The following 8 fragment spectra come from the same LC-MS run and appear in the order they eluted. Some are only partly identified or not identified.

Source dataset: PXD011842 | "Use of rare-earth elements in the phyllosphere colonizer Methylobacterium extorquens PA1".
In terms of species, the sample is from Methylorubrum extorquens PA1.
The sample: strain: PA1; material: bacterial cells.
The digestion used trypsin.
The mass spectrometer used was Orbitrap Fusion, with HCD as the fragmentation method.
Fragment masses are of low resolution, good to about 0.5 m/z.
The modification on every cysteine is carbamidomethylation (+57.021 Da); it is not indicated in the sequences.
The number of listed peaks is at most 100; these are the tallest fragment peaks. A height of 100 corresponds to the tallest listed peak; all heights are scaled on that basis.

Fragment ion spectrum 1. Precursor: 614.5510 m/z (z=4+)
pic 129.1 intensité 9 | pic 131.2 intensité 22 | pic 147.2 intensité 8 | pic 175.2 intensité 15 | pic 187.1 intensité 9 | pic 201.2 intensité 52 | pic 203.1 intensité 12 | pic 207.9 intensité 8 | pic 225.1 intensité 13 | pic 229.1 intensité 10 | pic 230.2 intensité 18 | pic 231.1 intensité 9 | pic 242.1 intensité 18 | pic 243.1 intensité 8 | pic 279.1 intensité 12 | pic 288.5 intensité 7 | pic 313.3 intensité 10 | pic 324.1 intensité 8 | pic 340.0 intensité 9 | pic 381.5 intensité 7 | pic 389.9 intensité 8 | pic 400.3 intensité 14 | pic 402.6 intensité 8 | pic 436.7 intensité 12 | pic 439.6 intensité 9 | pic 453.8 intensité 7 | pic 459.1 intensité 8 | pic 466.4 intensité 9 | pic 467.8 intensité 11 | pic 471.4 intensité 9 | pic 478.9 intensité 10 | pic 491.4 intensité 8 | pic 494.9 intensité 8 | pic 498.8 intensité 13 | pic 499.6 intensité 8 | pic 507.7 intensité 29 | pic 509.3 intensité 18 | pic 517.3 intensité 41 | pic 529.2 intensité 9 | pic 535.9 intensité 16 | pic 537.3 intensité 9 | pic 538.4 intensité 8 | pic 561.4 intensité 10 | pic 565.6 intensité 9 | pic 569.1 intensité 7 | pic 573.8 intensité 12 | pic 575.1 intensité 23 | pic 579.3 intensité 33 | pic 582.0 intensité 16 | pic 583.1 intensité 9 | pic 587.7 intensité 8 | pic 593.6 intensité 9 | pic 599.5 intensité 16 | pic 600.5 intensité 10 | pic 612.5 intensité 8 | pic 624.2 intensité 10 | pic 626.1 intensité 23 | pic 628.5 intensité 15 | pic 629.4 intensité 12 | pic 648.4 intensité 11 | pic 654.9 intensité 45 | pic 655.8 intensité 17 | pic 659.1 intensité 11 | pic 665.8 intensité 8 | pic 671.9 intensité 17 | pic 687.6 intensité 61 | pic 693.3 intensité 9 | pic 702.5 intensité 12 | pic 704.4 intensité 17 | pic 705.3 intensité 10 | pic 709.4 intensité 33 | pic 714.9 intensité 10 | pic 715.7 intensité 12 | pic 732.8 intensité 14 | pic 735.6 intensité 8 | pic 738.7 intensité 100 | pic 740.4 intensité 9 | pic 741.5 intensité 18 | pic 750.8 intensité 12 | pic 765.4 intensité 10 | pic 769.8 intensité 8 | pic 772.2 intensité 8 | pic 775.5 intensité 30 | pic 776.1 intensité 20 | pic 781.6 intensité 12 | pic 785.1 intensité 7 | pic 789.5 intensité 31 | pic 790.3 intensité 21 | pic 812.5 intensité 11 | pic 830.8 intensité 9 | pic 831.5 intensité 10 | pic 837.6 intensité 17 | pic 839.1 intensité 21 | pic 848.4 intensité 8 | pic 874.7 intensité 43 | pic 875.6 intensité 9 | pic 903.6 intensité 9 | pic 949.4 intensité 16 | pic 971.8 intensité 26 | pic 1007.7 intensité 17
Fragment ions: 175.2 -> y1, 517.3 -> y10 2+, 654.9 -> y12 2+, 704.4 -> y13 2+, 789.5 -> y15 2+, 839.1 -> y16 2+, 874.7 -> y17 2+, 971.8 -> y19 2+, 738.7 -> y22 3+, 242.1 -> b2, 313.3 -> b3, 389.9 -> b8 2+, 467.8 -> b10 2+, 573.8 -> b12 2+
Sequence: LQAEAGHAVGLVCDASTGGERAER at M+1 (prob. 0.99)
Formula: C99H164N34O37S
Explained intensity: 26%
Cleavages seen: 11 of 23
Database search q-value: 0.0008

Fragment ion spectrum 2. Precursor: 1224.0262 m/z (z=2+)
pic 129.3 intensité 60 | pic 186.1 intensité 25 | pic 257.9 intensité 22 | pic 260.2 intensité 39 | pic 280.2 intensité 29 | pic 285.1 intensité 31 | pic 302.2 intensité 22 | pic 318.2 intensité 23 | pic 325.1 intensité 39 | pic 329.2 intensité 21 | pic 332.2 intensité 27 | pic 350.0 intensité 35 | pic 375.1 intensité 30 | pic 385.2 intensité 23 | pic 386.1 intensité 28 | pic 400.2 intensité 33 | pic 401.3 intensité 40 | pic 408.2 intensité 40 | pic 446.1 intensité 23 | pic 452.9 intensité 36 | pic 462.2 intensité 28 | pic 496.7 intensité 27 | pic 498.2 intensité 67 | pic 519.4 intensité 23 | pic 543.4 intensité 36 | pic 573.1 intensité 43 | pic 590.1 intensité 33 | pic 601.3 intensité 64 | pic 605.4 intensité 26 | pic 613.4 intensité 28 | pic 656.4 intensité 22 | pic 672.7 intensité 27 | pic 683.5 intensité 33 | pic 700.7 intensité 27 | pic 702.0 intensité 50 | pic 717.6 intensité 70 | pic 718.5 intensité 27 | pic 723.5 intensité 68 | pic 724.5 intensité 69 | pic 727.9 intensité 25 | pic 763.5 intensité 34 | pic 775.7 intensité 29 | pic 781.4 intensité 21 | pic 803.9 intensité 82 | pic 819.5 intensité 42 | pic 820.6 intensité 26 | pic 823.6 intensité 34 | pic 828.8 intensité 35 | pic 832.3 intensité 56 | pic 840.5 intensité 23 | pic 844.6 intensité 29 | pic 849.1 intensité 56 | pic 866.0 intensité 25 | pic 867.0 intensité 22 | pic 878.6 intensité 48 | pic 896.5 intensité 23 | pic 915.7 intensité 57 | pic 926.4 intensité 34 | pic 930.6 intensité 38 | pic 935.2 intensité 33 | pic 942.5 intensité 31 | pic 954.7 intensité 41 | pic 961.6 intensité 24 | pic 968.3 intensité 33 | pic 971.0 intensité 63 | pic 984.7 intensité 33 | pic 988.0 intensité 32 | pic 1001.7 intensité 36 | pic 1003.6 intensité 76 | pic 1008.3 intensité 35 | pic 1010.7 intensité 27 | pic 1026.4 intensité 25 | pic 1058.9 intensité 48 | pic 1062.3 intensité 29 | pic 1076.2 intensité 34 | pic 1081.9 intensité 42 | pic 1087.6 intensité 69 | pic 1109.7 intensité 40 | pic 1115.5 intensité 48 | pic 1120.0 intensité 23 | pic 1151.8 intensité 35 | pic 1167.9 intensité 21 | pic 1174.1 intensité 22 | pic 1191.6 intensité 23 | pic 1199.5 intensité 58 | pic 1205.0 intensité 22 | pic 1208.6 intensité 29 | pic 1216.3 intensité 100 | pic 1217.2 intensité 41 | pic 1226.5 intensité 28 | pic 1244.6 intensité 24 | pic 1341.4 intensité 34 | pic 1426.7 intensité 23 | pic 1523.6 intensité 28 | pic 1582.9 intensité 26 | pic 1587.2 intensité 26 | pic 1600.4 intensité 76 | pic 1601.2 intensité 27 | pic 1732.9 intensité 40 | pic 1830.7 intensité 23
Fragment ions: 260.2 -> y2, 375.1 -> y3, 462.2 -> y4, 723.5 -> y6, 866.0 -> y15 2+, 915.7 -> y16 2+, 318.2 -> b3, 1244.6 -> b11, 1226.5 -> b11-H2O
Sequence: SDDNWVMPGKNYDSN[Deamidated]NFSDLK (prob. 0.40); or another sequence or form (prob. 0.60)

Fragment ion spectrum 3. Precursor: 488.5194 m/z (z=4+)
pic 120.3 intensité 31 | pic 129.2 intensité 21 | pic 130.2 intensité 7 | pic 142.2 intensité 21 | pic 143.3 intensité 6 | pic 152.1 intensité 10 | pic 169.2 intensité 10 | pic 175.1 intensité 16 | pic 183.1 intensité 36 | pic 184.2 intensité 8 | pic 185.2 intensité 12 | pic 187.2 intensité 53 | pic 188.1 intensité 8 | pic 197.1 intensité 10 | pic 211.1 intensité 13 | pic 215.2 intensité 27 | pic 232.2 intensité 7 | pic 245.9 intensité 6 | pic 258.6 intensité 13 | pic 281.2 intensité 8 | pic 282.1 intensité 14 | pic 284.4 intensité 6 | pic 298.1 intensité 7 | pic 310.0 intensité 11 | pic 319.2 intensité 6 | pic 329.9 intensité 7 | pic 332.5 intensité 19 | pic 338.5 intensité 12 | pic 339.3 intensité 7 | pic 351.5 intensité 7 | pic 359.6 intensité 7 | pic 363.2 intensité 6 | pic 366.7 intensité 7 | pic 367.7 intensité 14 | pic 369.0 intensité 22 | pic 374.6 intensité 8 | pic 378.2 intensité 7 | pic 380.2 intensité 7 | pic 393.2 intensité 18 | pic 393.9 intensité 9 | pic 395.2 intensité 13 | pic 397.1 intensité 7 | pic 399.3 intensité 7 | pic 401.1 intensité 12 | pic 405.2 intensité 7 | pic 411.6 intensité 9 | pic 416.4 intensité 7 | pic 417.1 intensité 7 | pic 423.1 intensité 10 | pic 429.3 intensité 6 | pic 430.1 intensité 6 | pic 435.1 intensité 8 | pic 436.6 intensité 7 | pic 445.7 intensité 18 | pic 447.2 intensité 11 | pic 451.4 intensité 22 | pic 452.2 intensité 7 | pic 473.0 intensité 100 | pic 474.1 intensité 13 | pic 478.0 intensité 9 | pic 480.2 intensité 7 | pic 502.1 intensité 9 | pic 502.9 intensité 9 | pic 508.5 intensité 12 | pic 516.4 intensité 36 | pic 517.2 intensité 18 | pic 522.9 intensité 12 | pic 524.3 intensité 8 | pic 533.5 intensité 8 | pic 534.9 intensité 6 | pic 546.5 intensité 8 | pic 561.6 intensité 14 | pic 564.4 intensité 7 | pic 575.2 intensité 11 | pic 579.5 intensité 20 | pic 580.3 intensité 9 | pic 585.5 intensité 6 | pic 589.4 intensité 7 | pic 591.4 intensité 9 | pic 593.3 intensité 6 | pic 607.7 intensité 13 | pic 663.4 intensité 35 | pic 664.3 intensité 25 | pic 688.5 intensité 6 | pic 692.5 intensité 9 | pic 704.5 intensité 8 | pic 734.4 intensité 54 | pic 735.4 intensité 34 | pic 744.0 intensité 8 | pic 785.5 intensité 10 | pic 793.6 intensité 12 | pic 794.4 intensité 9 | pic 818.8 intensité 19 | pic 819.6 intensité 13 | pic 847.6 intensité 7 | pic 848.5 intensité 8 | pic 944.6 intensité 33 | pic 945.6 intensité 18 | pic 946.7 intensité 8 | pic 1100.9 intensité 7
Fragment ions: 175.1 -> y1, 232.2 -> y2, 185.2 -> y3 2+, 516.4 -> y4, 258.6 -> y4 2+, 663.4 -> y5, 734.4 -> y6, 847.6 -> y7, 944.6 -> y8, 473.0 -> y8 2+, 818.8 -> y15 2+, 215.2 -> b2, 429.3 -> b4, 197.1 -> b2-H2O, 187.2 -> a2, 367.7 -> y6 2+ or y10 3+, 120.3 -> F immonium, 945.6 -> y8 isotope
Sequence: LTTLGN[Deamidated]HLGVPIAFFHGR (prob. 0.70); or another sequence or form (prob. 0.30)

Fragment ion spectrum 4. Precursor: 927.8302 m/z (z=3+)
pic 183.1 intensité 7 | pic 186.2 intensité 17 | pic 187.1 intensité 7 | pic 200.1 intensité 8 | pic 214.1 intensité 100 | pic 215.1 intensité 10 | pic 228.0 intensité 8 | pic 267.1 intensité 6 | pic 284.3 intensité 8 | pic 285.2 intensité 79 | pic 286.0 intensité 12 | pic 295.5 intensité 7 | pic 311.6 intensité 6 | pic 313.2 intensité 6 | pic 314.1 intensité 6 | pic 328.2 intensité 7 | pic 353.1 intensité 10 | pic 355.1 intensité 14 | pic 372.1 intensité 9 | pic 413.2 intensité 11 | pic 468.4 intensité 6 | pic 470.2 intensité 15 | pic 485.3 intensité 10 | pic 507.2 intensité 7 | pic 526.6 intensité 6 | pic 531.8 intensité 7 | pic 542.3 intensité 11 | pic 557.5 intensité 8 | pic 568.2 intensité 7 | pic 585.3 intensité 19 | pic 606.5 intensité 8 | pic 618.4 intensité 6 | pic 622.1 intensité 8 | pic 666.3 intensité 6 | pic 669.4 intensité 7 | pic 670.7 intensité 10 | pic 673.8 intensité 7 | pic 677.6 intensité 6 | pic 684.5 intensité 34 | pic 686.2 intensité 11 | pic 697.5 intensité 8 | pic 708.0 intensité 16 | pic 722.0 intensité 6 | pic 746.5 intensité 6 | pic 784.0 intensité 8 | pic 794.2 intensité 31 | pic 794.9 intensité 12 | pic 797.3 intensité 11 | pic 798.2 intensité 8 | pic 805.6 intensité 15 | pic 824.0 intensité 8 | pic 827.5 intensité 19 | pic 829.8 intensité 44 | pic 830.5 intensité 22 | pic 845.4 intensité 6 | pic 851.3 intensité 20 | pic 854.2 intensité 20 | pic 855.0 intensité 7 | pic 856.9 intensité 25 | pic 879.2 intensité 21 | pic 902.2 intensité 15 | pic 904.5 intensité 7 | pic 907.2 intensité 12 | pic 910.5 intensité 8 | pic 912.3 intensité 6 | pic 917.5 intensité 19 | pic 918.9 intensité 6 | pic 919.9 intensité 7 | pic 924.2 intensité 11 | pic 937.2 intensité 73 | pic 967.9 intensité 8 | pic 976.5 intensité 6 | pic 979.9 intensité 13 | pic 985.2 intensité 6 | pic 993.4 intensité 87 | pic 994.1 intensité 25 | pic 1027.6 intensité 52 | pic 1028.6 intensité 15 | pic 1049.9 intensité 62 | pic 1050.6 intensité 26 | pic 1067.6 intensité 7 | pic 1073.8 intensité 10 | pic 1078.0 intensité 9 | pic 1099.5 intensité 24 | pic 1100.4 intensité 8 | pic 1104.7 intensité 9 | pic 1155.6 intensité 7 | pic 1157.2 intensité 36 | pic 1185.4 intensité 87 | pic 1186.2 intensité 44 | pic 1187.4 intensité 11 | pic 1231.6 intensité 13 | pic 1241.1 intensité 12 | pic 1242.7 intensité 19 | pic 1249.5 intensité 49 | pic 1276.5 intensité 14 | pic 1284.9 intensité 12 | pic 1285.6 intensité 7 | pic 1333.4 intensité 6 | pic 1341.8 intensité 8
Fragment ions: 1027.6 -> y9, 1155.6 -> y10, 1242.7 -> y11, 1341.8 -> y12, 794.2 -> y15 2+, 829.8 -> y16 2+, 879.2 -> y17 2+, 993.4 -> y19 2+, 1049.9 -> y20 2+, 1099.5 -> y21 2+, 1185.4 -> y23 2+, 1249.5 -> y24 2+, 1284.9 -> y25 2+, 856.9 -> y25 3+, 214.1 -> b2, 285.2 -> b3, 413.2 -> b4, 470.2 -> b5, 585.3 -> b6, 684.5 -> b7, 797.3 -> b8, 910.5 -> b9, 677.6 -> b14 2+, 697.5 -> y6-NH3, 267.1 -> b3-H2O, 568.2 -> b6-NH3, 666.3 -> b7-H2O, 917.5 -> b19-H2O 2+, 186.2 -> a2, 1028.6 -> y9 isotope
Sequence: [Carbamyl]-GIAQGDVILDVAGTSVSKPSEVQAQIR (prob. 0.85); or another sequence or form (prob. 0.15)
Formula: C118H201N35O42
Explained intensity: 52%
Cleavages seen: 16 of 26
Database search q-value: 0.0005

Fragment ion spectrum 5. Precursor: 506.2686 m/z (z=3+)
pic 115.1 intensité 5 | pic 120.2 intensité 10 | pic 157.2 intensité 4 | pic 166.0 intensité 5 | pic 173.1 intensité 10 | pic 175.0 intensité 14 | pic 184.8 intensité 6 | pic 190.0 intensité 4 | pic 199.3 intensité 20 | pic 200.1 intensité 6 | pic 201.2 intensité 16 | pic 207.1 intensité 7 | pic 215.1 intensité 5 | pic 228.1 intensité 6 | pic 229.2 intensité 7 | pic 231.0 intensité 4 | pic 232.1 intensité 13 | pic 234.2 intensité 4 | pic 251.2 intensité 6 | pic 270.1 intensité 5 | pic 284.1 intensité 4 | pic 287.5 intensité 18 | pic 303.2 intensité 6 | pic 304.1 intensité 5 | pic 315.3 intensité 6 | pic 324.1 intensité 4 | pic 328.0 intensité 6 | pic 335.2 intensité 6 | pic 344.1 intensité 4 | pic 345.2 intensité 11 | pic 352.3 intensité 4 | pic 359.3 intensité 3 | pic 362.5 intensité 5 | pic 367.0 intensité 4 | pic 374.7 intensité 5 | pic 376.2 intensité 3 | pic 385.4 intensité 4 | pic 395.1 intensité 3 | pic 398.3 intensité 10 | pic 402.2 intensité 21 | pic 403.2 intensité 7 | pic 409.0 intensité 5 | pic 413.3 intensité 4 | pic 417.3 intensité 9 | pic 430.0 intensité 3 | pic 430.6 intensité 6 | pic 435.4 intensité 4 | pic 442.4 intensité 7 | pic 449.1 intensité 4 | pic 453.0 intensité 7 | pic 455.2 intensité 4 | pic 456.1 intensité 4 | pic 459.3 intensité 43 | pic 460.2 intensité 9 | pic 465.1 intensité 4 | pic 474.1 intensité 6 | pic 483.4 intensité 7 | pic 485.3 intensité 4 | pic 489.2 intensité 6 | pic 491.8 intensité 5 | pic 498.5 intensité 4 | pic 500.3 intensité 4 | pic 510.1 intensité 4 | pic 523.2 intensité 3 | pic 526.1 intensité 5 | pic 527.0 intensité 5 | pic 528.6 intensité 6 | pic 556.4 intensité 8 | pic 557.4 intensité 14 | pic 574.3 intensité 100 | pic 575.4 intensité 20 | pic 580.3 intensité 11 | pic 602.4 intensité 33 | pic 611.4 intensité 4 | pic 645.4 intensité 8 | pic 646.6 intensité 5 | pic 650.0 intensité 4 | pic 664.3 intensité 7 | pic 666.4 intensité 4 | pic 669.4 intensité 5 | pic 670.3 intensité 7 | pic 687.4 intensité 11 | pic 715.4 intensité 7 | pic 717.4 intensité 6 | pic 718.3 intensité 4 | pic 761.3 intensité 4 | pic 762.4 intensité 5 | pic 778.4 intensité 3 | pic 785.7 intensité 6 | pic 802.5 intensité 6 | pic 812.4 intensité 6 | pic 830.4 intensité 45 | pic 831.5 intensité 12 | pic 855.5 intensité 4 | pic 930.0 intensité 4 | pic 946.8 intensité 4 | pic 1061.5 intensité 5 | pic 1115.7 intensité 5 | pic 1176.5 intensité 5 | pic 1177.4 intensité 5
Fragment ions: 175.0 -> y1, 232.1 -> y2, 345.2 -> y3, 173.1 -> y3 2+, 459.3 -> y5, 574.3 -> y6, 687.4 -> y7, 344.1 -> y7 2+, 251.2 -> b2, 398.3 -> b3, 455.2 -> b4, 602.4 -> b5, 715.4 -> b6, 830.4 -> b7, 402.2 -> y4 or y8 2+, 120.2 -> F immonium, 460.2 -> y5 isotope, 575.4 -> y6 isotope, 831.5 -> b7 isotope
Sequence: LHFGFLDLN[Deamidated]GGLGR (prob. 0.98)
Formula: C70H105N19O19
Explained intensity: 46%
Cleavages seen: 11 of 13
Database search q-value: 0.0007

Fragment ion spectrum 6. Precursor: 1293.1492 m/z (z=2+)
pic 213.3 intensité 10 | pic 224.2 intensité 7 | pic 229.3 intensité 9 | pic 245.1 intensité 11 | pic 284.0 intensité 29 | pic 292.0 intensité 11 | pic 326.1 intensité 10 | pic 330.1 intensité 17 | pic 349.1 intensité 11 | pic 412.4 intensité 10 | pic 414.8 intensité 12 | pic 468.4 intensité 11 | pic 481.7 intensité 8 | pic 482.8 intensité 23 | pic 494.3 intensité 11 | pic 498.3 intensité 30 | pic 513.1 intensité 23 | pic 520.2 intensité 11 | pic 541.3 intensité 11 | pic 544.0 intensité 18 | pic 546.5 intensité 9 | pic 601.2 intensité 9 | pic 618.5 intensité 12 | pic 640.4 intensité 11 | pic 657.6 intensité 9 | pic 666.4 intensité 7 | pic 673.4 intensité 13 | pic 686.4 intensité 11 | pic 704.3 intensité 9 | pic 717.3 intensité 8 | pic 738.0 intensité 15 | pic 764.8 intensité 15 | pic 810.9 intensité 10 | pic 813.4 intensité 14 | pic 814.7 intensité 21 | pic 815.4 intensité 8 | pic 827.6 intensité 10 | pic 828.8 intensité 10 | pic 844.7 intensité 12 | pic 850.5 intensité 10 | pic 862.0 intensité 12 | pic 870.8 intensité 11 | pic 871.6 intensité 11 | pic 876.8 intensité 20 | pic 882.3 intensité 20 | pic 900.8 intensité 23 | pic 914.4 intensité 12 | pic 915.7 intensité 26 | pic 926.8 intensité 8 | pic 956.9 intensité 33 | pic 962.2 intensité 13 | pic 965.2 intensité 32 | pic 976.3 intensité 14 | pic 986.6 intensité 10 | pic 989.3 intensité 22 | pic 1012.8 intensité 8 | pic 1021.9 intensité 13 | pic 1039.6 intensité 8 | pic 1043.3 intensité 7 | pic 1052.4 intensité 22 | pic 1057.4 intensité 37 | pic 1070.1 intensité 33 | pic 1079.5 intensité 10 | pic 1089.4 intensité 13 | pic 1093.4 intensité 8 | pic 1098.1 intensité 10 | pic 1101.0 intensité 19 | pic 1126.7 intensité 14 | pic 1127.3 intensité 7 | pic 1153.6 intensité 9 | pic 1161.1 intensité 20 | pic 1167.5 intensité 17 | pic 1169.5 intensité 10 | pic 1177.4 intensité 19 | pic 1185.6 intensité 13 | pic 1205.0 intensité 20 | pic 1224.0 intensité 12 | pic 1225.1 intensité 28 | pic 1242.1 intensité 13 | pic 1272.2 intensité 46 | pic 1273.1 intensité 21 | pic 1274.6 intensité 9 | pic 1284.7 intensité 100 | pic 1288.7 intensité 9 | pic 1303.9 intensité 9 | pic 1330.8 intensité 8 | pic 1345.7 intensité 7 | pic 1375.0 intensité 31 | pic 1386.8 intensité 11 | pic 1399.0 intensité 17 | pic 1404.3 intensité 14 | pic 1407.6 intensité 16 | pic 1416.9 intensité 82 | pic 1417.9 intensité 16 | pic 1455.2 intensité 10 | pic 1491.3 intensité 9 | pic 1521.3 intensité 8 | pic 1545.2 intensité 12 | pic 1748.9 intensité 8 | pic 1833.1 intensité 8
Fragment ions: 618.5 -> y6, 717.3 -> y7, 814.7 -> y8, 1416.9 -> y14, 915.7 -> y17 2+, 965.2 -> y18 2+, 330.1 -> b3, 544.0 -> b5, 1169.5 -> b10, 1012.8 -> y19-H2O 2+, 640.4 -> b6-NH3, 412.4 -> y4-H2O or b4-NH3, 1417.9 -> y14 isotope
Sequence: [Carbamyl]-GNDVDIVFEHPGEATFPVSTLVAK (prob. 0.35); or another sequence or form (prob. 0.65)

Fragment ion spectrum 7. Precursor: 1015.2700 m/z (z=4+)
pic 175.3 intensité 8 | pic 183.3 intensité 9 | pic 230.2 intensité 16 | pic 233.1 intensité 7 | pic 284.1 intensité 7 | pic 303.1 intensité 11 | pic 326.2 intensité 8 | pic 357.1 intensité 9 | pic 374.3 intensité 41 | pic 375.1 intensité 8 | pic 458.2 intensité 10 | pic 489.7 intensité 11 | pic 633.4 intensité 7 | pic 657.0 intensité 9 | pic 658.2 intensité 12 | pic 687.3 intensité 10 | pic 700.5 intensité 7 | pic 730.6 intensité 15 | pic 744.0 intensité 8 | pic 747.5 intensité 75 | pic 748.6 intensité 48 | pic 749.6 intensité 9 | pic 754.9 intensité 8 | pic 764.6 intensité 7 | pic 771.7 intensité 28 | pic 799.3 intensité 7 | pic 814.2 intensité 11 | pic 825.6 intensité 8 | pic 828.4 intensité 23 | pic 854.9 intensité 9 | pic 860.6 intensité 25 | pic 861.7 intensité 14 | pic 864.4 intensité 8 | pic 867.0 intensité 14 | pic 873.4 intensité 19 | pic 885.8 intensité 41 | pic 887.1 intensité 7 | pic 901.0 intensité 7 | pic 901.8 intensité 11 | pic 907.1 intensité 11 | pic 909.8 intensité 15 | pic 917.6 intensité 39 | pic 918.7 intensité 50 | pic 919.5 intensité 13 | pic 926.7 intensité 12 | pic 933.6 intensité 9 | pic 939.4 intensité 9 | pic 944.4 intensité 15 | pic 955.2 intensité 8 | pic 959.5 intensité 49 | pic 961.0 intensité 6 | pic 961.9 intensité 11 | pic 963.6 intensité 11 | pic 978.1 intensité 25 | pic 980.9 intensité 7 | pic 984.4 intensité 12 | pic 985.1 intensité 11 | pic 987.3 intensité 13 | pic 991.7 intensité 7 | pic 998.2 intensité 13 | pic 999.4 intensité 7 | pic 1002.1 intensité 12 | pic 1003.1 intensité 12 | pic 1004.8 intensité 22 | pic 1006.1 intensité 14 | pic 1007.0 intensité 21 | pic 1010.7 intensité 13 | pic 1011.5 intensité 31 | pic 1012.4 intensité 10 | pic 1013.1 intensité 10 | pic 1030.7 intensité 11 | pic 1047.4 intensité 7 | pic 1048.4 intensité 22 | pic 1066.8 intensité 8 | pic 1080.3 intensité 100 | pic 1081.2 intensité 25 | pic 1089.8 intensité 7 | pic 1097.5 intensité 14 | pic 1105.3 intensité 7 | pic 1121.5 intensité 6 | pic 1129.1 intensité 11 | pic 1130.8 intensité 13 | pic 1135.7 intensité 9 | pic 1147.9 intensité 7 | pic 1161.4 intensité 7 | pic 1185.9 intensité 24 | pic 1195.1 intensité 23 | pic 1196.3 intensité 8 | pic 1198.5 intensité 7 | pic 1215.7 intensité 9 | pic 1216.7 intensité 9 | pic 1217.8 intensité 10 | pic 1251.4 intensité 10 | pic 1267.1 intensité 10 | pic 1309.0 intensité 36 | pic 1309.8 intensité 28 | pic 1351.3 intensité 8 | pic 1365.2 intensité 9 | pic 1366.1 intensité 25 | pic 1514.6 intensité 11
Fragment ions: 175.3 -> y1, 374.3 -> y3, 747.5 -> y6, 860.6 -> y7, 917.6 -> y8, 1030.7 -> y9, 1215.7 -> y11, 771.7 -> b13 2+, 885.8 -> b15 2+, 1080.3 -> b18 2+, 1130.8 -> b19 2+, 1251.4 -> b21 2+, 1309.0 -> b22 2+, 1365.2 -> b23 2+, 1514.6 -> b26 2+, 1066.8 -> b28 3+, 1121.5 -> b19-H2O 2+, 1010.7 -> prec-H2O 4+, 375.1 -> y3 isotope, 748.6 -> y6 isotope, 861.7 -> y7 isotope
Sequence: RLFEDLAEDEEGHIDFLETQLDLIGQIGLPLYAQR at M+1 (prob. 0.80); or RLFEDLAEDEEGHIDFLETQ[Deamidated]LDLIGQIGLPLYAQR (prob. 0.05)
Deamidation and a 13C precursor both add about 1 Da.
Protein: Bacterioferritin (bfr, A0A1S1P7U4)
Residues: 118-152
Organism: Methylorubrum extorquens

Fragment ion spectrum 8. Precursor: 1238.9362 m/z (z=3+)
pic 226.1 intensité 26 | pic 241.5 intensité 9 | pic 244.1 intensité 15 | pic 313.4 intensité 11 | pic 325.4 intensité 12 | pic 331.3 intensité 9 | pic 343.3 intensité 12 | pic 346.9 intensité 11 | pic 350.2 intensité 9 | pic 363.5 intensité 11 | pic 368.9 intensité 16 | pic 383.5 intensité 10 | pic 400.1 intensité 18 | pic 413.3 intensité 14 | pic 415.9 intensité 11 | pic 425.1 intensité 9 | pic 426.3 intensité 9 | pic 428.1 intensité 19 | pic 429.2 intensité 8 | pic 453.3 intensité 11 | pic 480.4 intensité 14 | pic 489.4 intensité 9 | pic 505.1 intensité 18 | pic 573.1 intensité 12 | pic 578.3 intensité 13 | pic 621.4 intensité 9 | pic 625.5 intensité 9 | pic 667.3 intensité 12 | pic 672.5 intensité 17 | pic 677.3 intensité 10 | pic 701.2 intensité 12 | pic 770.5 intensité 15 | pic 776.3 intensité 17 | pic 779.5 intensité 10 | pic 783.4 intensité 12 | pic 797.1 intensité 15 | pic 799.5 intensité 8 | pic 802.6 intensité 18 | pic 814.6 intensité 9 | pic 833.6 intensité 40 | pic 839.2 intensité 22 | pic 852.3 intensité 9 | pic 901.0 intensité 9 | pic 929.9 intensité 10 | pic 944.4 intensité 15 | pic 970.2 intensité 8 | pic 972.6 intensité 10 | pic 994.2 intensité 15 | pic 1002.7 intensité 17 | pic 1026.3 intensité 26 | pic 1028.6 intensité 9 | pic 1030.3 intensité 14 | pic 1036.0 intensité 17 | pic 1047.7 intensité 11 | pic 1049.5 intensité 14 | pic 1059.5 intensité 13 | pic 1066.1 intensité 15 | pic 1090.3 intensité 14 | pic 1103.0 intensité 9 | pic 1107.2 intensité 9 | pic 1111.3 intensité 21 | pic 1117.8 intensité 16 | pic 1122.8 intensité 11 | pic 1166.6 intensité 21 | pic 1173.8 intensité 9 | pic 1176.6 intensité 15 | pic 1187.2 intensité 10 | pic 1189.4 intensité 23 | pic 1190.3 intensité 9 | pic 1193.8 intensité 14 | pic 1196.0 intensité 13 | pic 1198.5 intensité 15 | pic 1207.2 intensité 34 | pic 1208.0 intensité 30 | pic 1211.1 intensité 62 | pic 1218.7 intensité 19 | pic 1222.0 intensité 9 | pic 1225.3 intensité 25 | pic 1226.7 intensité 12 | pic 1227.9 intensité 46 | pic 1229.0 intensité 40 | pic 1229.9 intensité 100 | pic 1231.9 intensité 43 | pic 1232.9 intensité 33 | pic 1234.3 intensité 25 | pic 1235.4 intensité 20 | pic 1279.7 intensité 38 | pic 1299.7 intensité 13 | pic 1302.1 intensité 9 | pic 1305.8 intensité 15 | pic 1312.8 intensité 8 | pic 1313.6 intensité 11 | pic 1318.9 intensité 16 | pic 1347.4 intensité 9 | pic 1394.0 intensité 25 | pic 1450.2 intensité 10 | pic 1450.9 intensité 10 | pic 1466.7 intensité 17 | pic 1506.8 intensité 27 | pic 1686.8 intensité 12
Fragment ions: none
Sequence: no confident match